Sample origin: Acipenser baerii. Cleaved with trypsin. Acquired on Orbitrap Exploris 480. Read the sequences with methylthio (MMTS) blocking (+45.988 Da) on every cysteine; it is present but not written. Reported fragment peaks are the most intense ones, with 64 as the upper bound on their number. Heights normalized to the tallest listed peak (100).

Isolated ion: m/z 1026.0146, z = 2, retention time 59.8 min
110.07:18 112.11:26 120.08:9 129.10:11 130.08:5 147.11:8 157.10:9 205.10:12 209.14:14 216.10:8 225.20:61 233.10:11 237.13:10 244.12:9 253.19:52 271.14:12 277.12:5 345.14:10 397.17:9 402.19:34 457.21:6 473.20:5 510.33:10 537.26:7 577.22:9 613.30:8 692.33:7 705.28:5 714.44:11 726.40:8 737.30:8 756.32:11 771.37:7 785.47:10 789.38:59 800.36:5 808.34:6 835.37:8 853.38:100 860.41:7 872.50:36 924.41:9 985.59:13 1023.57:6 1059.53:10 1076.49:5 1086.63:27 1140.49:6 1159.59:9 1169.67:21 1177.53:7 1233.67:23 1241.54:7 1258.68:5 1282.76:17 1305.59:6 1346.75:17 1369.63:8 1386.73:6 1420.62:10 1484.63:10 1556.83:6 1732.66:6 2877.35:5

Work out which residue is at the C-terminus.
The residue is lysine (K).

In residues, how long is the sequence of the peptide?
Its length is 18 residues.

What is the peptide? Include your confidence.
TMTNEQLM[+15.9949]TISAGFHLLK [99%]

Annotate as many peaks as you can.
imm(H) at 110.07, imm(F) at 120.08, y1 at 147.11, a2 at 205.10, internal SAG at 216.10, b2 at 233.10, internal TNEQ at 473.20, y4 at 510.33, b5 at 577.22, b6 at 705.28, y6 at 714.44, y7 at 785.47, b7-H2O at 800.36, y8 at 872.50, y9 at 985.59, y10 at 1086.63, y11-CH4SO at 1169.67, y11 at 1233.67, y12-CH4SO at 1282.76, y12 at 1346.75

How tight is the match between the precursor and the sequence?
Expected m/z 1026.0186; deviation -3.9 ppm.

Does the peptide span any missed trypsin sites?
Zero missed sites.

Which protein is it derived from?
Serum albumin 2 (EOD39_11471, A0A662YVA5, Acipenser ruthenus), residues 602 to 619.

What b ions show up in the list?
b2, b5 and b6.